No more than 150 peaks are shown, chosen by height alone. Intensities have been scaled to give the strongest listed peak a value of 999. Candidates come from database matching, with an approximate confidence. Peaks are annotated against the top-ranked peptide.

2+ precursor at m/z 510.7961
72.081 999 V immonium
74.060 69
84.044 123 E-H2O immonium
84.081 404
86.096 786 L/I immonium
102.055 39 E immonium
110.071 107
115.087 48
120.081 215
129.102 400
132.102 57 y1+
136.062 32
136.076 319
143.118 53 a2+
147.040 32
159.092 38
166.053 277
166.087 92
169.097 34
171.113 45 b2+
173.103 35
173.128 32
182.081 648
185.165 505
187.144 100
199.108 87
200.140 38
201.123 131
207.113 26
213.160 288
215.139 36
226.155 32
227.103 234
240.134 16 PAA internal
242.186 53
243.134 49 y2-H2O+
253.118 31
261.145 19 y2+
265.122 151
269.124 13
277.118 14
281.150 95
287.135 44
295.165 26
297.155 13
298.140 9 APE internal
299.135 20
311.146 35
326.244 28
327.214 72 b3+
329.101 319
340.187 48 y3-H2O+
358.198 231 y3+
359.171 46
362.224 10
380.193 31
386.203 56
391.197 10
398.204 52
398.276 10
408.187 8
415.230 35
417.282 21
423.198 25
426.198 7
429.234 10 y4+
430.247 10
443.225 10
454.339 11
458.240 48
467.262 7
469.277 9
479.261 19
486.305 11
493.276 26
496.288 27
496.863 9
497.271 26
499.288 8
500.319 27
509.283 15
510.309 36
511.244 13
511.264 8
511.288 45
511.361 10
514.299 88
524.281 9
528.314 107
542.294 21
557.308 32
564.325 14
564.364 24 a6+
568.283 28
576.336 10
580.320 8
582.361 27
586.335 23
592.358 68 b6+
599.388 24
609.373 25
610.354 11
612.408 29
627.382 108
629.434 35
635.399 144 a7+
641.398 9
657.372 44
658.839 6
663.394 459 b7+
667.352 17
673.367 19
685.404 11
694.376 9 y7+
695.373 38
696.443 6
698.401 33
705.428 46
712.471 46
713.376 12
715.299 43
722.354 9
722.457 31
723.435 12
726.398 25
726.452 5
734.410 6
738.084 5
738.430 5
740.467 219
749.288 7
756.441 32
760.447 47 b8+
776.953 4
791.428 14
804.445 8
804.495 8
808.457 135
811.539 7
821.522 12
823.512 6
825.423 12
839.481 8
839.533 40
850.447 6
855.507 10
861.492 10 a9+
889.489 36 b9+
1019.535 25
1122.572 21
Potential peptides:
  VARPPAAPEL | 99%
Elemental formula: C46H77N13O13; Theoretical neutral mass: 1019.5764 Da; Precursor mass error: +1.2 ppm; Backbone bonds with an ion: 6 of 9; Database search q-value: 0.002; Taxon: Homo sapiens; Precursor neutral mass: 1019.578 Da; Order not shown by the fragments: V1-A2, P4-A6

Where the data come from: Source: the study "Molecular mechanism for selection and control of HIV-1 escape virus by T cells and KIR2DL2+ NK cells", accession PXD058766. The study covers Homo sapiens and Human immunodeficiency virus 1. Conditions of this sample: strain: CD4.221-C*12:02; material: B lymphoblastoid cells; treatment: HIV-1 NL4-3 PolV472A infection; genotype: virus Pol V472A mutant; time: 3 days post infection; extract: HLA class I peptides (W6/32 immunoprecipitation); fraction: even fraction pool. These are peptides measured without any protease digest. Instrument: Q Exactive HF.